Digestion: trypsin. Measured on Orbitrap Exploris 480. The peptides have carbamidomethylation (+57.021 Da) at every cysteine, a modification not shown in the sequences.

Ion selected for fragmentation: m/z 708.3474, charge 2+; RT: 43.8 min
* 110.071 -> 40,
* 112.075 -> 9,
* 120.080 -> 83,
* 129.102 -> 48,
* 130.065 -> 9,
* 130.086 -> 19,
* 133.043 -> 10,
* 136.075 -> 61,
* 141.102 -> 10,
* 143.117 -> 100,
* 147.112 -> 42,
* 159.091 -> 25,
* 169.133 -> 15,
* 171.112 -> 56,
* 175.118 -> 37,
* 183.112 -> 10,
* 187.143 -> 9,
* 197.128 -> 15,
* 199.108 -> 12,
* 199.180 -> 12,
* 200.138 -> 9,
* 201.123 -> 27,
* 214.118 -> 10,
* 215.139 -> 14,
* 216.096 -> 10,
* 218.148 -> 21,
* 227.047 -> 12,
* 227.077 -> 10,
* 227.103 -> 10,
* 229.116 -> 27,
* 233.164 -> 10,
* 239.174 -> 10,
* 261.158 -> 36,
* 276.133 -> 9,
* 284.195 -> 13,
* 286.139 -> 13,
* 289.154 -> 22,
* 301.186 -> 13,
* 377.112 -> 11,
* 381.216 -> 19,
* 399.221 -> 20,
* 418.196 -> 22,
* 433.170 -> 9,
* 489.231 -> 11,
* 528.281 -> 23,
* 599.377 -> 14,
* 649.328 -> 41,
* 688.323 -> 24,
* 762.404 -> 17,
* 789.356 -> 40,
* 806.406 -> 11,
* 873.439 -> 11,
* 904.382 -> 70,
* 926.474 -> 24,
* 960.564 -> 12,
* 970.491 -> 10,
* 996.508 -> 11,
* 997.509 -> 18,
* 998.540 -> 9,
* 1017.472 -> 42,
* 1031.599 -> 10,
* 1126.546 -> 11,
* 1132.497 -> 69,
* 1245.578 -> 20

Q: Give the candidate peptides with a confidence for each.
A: GLLDIDTCFYAK
How sure: 0.99
Could also be: nothing close

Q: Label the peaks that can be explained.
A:
* 143.117 = a2
* 120.080 = immonium F
* 904.382 = y7
* 1132.497 = y9
* 136.075 = immonium Y
* 171.112 = b2
* 129.102 = y1-H2O
* 1017.472 = y8
* 147.112 = y1
* 789.356 = y6
* 201.123 = y2-NH3
* 229.116 = int(LD)
* 528.281 = y4
* 218.148 = y2
* 399.221 = b4
* 1245.578 = y10
* 130.086 = y1-NH3
* 381.216 = y3
* 284.195 = b3
* 377.112 = int(DTC)
* 133.043 = immonium C(cam)
* 200.138 = y2-H2O